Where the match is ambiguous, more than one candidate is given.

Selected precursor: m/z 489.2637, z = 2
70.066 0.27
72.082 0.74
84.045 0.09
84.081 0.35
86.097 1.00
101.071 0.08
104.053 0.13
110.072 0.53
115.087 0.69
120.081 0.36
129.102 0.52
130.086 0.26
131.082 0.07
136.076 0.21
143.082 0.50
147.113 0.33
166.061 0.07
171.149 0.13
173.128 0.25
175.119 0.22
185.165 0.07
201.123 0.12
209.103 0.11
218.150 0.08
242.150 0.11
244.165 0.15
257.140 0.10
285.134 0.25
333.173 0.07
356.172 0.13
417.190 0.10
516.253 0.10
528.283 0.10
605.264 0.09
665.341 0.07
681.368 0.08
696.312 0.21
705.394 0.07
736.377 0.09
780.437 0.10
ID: (+43.01)-VVAHFYAK, probability 99%
Modified residues: carbamylation on the N-terminus | Precursor error: -0.2 ppm | Share of listed intensity explained: 64% | From protein: U8 snoRNA-decapping enzyme (NUDT16, Q96DE0) | Position in protein: 106-113 | Species: Homo sapiens
Labelled peaks: Imm-V 72.082, a1 115.087, Imm-H 110.072, y1-H2O 129.102, b1 143.082, Imm-F 120.081, Imm-K-NH3 84.081, y1 147.113, y1-NH3 130.086, HF internal 285.134, Imm-Y 136.076, AHF internal 356.172, y2-NH3 201.123, AH internal 209.103, b2 242.150, HF-CO internal 257.140, y4 528.283, y6 736.377, y2 218.150, y5 2+ 333.173, y5 665.341

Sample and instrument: The sample comes from Homo sapiens. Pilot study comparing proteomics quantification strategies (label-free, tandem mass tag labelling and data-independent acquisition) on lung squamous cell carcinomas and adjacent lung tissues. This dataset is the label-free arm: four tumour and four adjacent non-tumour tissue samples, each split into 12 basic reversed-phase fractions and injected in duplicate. Recorded for this sample: material: lung tissue; clinical group: lung squamous cell carcinoma tumor; method: label-free LC-MS/MS, Q Exactive, basic reversed-phase fractionation; fraction: bRPLC fraction 11. The peptides result from digestion with trypsin. Fragmentation used: HCD.